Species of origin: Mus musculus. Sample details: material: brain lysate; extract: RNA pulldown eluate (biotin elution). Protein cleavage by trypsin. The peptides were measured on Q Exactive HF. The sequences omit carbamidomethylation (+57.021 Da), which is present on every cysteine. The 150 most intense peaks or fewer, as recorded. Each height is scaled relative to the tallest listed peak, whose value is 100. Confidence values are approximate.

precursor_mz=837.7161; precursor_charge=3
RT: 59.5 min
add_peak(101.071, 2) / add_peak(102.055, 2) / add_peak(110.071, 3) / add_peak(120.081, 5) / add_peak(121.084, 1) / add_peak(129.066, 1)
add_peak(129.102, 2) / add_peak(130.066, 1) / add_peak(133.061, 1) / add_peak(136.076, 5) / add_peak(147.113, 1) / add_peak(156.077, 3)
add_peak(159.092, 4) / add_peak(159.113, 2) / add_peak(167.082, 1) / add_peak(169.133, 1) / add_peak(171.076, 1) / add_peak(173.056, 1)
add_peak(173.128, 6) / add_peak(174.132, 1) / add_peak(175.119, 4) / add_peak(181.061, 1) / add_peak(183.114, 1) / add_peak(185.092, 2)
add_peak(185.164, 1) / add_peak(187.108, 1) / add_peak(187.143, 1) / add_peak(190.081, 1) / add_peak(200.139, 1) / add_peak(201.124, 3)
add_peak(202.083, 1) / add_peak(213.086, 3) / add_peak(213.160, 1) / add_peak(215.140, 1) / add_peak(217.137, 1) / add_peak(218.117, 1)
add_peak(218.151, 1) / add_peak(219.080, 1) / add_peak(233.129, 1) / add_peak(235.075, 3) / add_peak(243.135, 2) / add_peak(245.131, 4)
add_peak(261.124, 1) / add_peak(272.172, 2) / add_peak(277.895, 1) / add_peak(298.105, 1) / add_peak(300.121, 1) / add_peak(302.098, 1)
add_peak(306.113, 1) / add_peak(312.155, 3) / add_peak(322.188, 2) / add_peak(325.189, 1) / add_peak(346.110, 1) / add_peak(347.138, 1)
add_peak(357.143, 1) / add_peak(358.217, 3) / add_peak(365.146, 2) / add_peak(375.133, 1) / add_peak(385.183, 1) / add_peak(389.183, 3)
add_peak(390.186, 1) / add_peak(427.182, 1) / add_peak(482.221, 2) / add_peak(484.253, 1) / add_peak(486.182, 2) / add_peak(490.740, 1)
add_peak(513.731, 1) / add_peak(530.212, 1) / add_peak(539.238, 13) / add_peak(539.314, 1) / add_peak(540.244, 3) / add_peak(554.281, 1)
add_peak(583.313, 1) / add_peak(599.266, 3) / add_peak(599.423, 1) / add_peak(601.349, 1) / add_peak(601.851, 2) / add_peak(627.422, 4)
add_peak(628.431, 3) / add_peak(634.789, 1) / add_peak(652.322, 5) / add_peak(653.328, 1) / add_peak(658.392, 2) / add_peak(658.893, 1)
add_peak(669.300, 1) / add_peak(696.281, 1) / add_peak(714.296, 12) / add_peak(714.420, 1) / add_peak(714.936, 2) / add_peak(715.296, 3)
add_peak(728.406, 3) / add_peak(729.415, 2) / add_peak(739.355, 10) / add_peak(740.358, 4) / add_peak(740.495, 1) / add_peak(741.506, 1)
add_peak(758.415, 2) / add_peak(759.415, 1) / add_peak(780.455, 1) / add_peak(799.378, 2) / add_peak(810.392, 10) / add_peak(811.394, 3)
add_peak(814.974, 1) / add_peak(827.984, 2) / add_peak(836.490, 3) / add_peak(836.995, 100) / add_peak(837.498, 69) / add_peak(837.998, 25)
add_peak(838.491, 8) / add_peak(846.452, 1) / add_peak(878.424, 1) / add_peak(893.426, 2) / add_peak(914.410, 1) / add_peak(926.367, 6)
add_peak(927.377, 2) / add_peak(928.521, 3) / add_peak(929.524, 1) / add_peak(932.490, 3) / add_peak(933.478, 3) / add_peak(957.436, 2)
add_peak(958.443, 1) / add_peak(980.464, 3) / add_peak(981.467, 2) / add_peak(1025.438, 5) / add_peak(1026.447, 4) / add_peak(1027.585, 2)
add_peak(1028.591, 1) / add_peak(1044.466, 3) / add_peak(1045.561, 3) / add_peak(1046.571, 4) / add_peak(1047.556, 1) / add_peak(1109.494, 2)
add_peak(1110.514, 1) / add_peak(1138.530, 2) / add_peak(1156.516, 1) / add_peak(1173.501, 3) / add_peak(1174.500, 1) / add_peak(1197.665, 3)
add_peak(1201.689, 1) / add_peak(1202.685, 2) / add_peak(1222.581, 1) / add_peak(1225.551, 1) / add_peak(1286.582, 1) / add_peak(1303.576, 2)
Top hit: SLPSN[Deamidated]GELDPDVLESM[Oxidation]ASLGCFR [very likely, 90%]
PTMs: deamidation on N5 and oxidation on M16
Calculated mass: 2510.1305 Da
Protein's organism: Mus musculus
Fragment ions:
- 102.055: imm E
- 120.081: imm F
- 121.084: imm F iso1
- 173.128: a2
- 174.132: a2 iso1
- 175.119: y1
- 183.114: b2-H2O
- 201.124: b2
- 300.121: int PSN[Deamidated]
- 302.098: int N[Deamidated]GE
- 306.113: int SM[Oxidation]A
- 312.155: int PDV
- 322.188: y2
- 427.182: int DPDV
- 482.221: y3
- 486.182: int PSN[Deamidated]GE
- 513.731: y9-H2O 2+
- 539.238: y4
- 540.244: y4 iso1
- 554.281: int PDVLE
- 599.266: int PSN[Deamidated]GEL
- 634.789: y11-H2O 2+
- 652.322: y5
- 653.328: y5 iso1
- 739.355: y6
- 740.358: y6 iso1
- 799.378: b8
- 810.392: y7
- 811.394: y7 iso1
- 893.426: y8-CH4SO
- 914.410: b9
- 957.436: y8
- 958.443: y8 iso1
- 980.464: y9-CH4SO
- 981.467: y9-CH4SO iso1
- 1044.466: y9
- 1173.501: y10
- 1174.500: y10 iso1
- 1222.581: y11-CH4SO
- 1225.551: b12
- 1286.582: y11